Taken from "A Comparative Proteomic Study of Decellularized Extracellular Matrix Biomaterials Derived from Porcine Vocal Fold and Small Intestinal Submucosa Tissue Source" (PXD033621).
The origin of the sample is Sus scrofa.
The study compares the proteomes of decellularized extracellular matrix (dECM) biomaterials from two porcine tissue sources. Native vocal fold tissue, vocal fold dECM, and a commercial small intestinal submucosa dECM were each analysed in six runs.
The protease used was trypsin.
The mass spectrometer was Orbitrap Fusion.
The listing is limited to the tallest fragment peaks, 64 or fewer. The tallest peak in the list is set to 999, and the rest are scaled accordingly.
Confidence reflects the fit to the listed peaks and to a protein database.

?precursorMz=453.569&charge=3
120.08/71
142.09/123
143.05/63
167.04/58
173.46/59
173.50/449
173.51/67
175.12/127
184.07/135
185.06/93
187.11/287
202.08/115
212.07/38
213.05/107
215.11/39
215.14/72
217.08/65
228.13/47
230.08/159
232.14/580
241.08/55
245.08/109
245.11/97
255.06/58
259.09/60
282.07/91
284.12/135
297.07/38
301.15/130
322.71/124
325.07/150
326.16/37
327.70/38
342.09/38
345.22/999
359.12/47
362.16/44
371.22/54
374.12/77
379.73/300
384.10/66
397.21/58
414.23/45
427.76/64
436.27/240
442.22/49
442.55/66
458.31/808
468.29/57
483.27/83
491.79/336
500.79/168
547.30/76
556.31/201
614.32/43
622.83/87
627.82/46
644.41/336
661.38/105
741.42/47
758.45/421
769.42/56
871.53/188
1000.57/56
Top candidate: NDEELNK(cm)LLGR
Reliability: 0.75
Measured neutral mass: 1357.685 Da
Peak identities: 345.22 y3, 458.31 y4, 232.14 y2, 758.45 y6, 644.41 y5, 491.79 y8-H2O²⁺, 379.73 y6²⁺, 436.27 y7²⁺, 556.31 y9-H2O²⁺, 871.53 y7, 500.79 y8²⁺, 230.08 b2, 301.15 internal-NK(cm), 175.12 y1, 322.71 y5²⁺, 202.08 a2, 245.08 internal-DE, 213.05 b2-NH3, 622.83 y10²⁺, 374.12 internal-DEE, 217.08 internal-DE-CO, 427.76 y7-NH3²⁺, 259.09 internal-EE, 1000.57 y8, 241.08 internal-EE-H2O, 371.22 y6-NH3²⁺, 359.12 b3, 228.13 internal-LN, 741.42 y6-NH3, 414.23 internal-LNK(cm), 215.11 y2-NH3, 212.07 b2-H2O, 342.09 b3-NH3